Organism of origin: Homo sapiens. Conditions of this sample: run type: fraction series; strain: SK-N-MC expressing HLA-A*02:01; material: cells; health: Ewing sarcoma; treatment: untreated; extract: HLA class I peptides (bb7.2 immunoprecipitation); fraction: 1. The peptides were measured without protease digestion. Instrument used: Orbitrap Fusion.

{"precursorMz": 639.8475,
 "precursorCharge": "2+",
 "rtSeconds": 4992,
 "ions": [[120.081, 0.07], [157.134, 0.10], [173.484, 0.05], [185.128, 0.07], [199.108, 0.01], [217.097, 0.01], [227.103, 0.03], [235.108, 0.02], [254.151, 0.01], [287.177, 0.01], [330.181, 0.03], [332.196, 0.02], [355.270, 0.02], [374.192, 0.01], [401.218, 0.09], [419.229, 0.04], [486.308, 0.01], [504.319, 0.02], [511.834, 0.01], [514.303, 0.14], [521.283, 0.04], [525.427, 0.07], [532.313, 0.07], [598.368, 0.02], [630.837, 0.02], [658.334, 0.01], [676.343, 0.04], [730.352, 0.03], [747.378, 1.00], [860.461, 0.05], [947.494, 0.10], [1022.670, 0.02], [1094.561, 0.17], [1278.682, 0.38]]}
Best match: AIFSIPEFQRA
Assignment confidence: very high
Modified residues: none
Formula: C60H91N15O16
Precursor error: +2.8 ppm
Matched intensity: 90%
Stretches of unproven order: A1-I2, P6-E7, F8-A11
Labelled peaks: 521.283 y4, 747.378 y6, 374.192 y6(2+), 860.461 y7, 947.494 y8, 1094.561 y9, 185.128 b2, 332.196 b3, 419.229 b4, 532.313 b5, 730.352 y6-NH3, 401.218 b4-H2O, 514.303 b5-H2O, 157.134 a2, 504.319 a5, 630.837 p-H2O(2+), 1278.682 p, 199.108 int. PE-CO, 217.097 int. FS-H2O, 227.103 int. PE, 235.108 int. FS, 658.334 int. PEFQR, 120.081 Imm-F